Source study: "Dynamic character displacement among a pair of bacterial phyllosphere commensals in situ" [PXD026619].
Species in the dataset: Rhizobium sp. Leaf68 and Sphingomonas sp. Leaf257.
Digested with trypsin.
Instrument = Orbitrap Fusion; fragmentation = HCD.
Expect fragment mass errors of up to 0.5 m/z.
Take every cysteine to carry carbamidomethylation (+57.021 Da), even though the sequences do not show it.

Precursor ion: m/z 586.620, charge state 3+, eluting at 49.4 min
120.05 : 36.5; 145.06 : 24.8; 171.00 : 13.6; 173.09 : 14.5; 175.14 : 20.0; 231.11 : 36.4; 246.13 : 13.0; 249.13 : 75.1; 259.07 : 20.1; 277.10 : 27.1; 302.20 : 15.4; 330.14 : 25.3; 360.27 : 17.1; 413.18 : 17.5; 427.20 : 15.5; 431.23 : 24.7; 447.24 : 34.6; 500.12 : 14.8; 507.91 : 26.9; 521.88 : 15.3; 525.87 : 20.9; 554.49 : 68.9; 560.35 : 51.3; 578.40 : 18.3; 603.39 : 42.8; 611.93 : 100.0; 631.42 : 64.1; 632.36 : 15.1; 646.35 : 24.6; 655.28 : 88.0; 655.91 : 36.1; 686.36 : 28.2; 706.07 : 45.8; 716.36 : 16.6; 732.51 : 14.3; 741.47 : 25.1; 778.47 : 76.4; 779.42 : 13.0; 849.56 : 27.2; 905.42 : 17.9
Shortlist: {"EFATSN[+0.9840]GSNAFALSGKR": "fairly high"}
Molecular formula: C75H116N22O27
Share of listed intensity explained: 71%
Order not shown by the fragments: E1-F2, S8-N9, G15-K16
Fragment ions:
120.05: F immonium
175.14: y1
249.13: a2
259.07: b2-H2O
277.10: b2
330.14: b3-H2O
360.27: y3
431.23: b4-H2O
447.24: y4
525.87: y10++
554.49: y11++
560.35: y5
611.93: y12++
631.42: y6
632.36: y6 13C
646.35: y13-H2O++
655.28: y13++
706.07: y14++
732.51: y15-H2O++
741.47: y15++
778.47: y7
779.42: y7 13C
849.56: y8